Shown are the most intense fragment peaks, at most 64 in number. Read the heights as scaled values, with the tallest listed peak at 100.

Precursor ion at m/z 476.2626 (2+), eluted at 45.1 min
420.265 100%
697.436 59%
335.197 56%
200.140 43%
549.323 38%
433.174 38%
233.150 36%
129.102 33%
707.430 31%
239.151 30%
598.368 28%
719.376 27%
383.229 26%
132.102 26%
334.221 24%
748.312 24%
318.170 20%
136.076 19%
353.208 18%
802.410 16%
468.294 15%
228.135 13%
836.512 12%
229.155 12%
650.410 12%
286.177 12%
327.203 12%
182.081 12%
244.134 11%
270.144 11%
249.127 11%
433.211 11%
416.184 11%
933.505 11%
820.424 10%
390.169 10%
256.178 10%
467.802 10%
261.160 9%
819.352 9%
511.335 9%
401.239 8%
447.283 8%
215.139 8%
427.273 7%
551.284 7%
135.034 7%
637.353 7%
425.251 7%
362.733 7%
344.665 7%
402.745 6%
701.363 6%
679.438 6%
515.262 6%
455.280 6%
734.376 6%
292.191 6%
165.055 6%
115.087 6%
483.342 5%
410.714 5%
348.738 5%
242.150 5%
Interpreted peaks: 132.102 y1 +L; 233.150 y2 +T; 401.239 y4 +PA; 200.140 b2 +AK; 551.284 b5 +YST; 719.376 b7 +PA; 820.424 b8 +T; 410.714 b8^2; 215.139 y2-H2O; 286.177 y3-H2O; 383.229 y4-H2O; 734.376 y7-H2O; 433.211 b4-NH3; 701.363 b7-H2O; 802.410 b8-H2O; 270.144 internal TPA; 136.076 Y immonium
Putative peptide: AKYSTPATL
Assignment confidence: very strong
Not ruled out: none
Molecular formula: C43H70N10O14 | Calculated mass: 950.5073 Da | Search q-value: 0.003 | Taxon: Homo sapiens | Order not shown by the fragments: A1-K2, Y3-T5, P6-A7

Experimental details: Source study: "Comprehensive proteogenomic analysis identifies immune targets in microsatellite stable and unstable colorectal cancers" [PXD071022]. The specimen is from Homo sapiens. The sample: material: primary tumor tissue (colon); clinical group: colorectal adenocarcinoma; extract: HLA class I peptides (W6/32 immunoprecipitation). Keep in mind that nobody digested this sample with a protease before measuring it. Note that the instrument was Orbitrap Ascend.